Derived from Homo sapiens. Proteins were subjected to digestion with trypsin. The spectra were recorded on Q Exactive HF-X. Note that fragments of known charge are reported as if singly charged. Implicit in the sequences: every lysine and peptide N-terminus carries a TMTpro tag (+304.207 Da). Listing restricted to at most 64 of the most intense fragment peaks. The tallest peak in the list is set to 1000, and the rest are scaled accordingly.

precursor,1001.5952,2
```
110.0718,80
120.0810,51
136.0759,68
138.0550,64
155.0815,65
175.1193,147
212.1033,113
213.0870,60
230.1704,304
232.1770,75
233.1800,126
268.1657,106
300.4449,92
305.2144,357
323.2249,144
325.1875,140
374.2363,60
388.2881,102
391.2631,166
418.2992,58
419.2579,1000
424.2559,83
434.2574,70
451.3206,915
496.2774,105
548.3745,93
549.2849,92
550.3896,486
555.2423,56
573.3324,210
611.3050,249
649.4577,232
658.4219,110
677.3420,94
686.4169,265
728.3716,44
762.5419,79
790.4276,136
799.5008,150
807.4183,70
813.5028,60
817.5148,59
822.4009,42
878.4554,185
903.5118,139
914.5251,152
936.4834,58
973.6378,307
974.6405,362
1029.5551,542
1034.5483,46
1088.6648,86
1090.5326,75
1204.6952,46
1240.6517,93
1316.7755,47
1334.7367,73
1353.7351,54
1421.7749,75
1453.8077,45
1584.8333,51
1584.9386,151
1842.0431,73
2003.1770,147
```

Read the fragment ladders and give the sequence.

The precursor at m/z 1001.5952 with charge 2+ has a neutral mass of 2001.176 Da.

y ions in order from the C-terminus, measured from water plus a proton (19.018):
y1 451.3206: +432.3028 = K(+304.21)
y2 550.3896: +99.0690 = V
y3 649.4577: +99.0681 = V
y4 762.5419: +113.0842 = L/I
y6 973.6378: +211.0959 = possibly N + P (order not shown)
y7 1088.6648: +115.0270 = D
y9 1316.7755: +228.1107 = possibly D + L/I, or E + V, or M + P (order not shown)
Last y ion to MH+: 685.41 = a gap, left open

b series, read from the N-terminus, starting from a proton (1.007):
b1 419.2579: +418.2506 = N with the terminal +304.21
b3 573.3324: +154.0745 = possibly G + P (order not shown)
b4 686.4169: +113.0845 = L/I
b5 799.5008: +113.0839 = L/I
b6 914.5251: +115.0243 = D
b7 1029.5551: +115.0300 = D
b9 1240.6517: +211.0966 = possibly N + P (order not shown)
b10 1353.7351: +113.0834 = L/I
MH+ minus water minus the last b ion: 630.44 = a gap, left open

So far the sequence reads N{154.0745}LLDD{211.0966}LVVK, with masses in place of the unread parts. L stands for leucine or isoleucine, which have the same mass.

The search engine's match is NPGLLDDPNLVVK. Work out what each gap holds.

- PG: calculated 154.074, observed 154.0745
- PN: calculated 211.096, observed 211.0966
Peptide mass: 2001.176 Da (calculated).

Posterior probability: 99%
Interpreted peaks:
y1 451.3206
y2 550.3896
y3 649.4577
y4 762.5419
y6 973.6378
y7 1088.6648
y9 1316.7755
b1 419.2579
b3 573.3324
b4 686.4169
b5 799.5008
b6 914.5251
b7 1029.5551
b9 1240.6517
b10 1353.7351
a1 391.2631
a4 658.4219
internal PG 155.0815
internal PN 212.1033
internal DP 213.0870
internal PGL 268.1657
internal PNL 325.1875
internal PNLV 424.2559
internal PGLLD 496.2774
internal PGLLDD 611.3050
cleaved tag 305.2144
y6 13C 974.6405